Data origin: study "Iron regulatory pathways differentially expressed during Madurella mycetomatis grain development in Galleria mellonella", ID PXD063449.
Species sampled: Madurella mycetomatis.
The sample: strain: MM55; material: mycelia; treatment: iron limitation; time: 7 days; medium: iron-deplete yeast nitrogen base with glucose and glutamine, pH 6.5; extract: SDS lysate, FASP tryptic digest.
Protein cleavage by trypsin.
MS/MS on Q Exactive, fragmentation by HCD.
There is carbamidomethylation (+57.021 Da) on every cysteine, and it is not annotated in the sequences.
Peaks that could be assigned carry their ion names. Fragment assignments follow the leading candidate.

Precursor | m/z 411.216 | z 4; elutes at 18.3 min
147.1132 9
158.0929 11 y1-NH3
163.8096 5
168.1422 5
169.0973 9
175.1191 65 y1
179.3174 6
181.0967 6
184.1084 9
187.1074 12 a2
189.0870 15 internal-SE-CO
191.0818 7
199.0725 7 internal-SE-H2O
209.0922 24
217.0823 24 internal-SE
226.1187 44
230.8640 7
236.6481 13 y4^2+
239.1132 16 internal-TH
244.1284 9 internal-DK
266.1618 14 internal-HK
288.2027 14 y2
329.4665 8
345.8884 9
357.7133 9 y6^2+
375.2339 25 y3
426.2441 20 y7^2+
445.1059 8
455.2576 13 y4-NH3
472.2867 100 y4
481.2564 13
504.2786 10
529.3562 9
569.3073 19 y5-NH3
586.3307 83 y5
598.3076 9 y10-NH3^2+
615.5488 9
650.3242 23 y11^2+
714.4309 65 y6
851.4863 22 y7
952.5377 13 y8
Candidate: VDKSEMTHKNPSLR
Confidence: secure, 99%
Alternative assignments: nothing close
Modifications: none
Elemental formula: C68H116N22O23S
Monoisotopic mass: 1640.8304 Da
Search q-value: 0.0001
Taxon: Madurella mycetomatis